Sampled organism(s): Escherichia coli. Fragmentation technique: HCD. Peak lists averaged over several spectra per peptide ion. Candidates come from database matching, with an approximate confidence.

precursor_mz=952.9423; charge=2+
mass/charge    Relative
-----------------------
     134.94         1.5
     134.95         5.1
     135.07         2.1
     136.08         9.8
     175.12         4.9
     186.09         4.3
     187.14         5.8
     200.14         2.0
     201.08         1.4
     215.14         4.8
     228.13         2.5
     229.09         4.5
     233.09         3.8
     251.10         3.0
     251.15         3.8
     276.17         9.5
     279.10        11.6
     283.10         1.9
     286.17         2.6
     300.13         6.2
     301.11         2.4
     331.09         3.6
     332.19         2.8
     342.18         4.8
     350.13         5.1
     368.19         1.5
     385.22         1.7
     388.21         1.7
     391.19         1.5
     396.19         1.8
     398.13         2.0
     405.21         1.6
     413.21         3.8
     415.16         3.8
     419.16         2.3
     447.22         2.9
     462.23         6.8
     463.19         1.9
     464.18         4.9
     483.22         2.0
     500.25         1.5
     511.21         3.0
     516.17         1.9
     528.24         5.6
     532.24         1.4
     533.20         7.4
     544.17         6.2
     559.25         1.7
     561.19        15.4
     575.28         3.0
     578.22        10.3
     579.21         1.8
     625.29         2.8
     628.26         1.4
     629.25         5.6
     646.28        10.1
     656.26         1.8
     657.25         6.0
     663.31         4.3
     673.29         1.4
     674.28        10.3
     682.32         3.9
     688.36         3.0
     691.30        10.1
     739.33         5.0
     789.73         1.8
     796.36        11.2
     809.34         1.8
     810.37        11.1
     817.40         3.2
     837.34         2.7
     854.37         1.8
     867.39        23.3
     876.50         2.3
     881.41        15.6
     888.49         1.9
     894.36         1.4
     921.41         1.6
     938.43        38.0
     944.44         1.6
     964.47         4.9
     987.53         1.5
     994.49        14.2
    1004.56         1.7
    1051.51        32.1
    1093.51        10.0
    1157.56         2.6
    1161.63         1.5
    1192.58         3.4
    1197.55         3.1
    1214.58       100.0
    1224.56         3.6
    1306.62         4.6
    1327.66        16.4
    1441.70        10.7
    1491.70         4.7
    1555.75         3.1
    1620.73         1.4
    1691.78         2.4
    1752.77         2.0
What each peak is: 175.12 -> y1 +R, 276.17 -> y2 +T, 405.21 -> y3 +E, 462.23 -> y4 +G, 682.32 -> y5 +Y[Carbamidomethyl], 796.36 -> y6 +N, 867.39 -> y7 +A, 938.43 -> y8 +A, 1051.51 -> y9 +L, 1214.58 -> y10 +Y, 1327.66 -> y11 +I, 1441.70 -> y12 +N, 1555.75 -> y13 +N, 279.10 -> b2 +YD, 350.13 -> b3 +A, 464.18 -> b4 +N, 578.22 -> b5 +N, 691.30 -> b6 +I, 854.37 -> b7 +Y, 921.41 -> y8-NH3, 1197.55 -> y10-NH3, 561.19 -> b5-NH3, 673.29 -> b6-H2O, 674.28 -> b6-NH3, 837.34 -> b7-NH3, 251.10 -> a2, 663.31 -> a6, 186.09 -> int(AN), 200.14 -> int(NI-CO), 228.13 -> int(NI), 229.09 -> int(NN), 300.13 -> int(ANN), 301.11 -> int(DAN), 342.18 -> int(NNI), 391.19 -> int(NIY), 413.21 -> int(ANNI), 415.16 -> int(DANN), 463.19 -> int(ANY[Carbamidomethyl]G), 136.08 -> imm Y, 579.21 -> b5 isotope
Proposed peptide: YDANNIYLAANY[Carbamidomethyl]GETR (confidence 99%)
Formula: C83H121N23O29
Share of listed intensity explained: 64%
Backbone bonds with an ion: 14 of 15
Organism: Escherichia coli